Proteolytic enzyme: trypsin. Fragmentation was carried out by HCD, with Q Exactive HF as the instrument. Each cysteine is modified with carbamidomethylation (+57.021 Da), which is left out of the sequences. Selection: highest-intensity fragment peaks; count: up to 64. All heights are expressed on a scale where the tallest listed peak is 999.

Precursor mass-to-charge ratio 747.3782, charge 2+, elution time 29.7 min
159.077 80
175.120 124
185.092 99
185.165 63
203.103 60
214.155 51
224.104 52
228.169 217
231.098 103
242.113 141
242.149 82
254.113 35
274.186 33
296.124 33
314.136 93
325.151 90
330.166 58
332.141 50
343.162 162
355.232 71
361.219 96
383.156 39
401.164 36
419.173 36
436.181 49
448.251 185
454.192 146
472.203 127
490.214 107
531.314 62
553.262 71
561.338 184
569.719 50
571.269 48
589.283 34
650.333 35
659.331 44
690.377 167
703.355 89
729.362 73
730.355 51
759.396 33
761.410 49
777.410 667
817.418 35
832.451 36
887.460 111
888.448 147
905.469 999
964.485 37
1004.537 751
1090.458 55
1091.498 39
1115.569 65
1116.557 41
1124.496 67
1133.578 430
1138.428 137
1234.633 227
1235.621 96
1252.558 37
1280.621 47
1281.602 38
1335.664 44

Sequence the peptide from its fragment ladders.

Precursor at m/z 747.3782 and 2+, hence neutral mass 1492.742 Da.

y series, C-terminal residue first, counted from water plus a proton (19.018):
y1 175.120: +156.102 = R
y2 274.186: +99.066 = V
y3 361.219: +87.033 = S
y4 448.251: +87.032 = S
y5 561.338: +113.087 = L/I
y6 690.377: +129.039 = E
y7 777.410: +87.033 = S
y8 905.469: +128.059 = Q
y9 1004.537: +99.068 = V
y10 1133.578: +129.041 = E
y11 1234.633: +101.055 = T
y12 1335.664: +101.031 = T
How far from the last y ion to MH+? 158.09 = a gap that fits A + S, or G + T (order open)

The b series goes from the N-terminus, and its starting value is a proton (1.007):
b2 159.077: +158.070 = a gap that fits A + S, or G + T (order open)
b 490.214: +331.137 = a stretch that the mass alone does not identify
b 589.283: +99.069 = V

Putting the steps together: {158.070}TTEVQSELSSVR. This is not a full sequence. Read L as L or I.

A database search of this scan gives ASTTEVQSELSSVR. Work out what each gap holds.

- AS: calculated 158.069, observed 158.070
Whole peptide: calculated 1492.737 Da, measured 1492.742.

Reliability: 99%
Fragment annotation: 159.077 -> b2, 175.120 -> y1, 185.092 -> int(TT-H2O), 203.103 -> int(TT), 231.098 -> int(TE), 242.113 -> b3-H2O, 274.186 -> y2, 330.166 -> int(TEV), 343.162 -> b4-H2O, 361.219 -> y3, 448.251 -> y4, 472.203 -> b5-H2O, 490.214 -> b5, 561.338 -> y5, 571.269 -> b6-H2O, 589.283 -> b6, 659.331 -> y12-H2O²⁺, 690.377 -> y6, 759.396 -> y7-H2O, 777.410 -> y7, 887.460 -> y8-H2O, 888.448 -> y8-NH3, 905.469 -> y8, 1004.537 -> y9, 1115.569 -> y10-H2O, 1116.557 -> y10-NH3, 1133.578 -> y10, 1234.633 -> y11, 1335.664 -> y12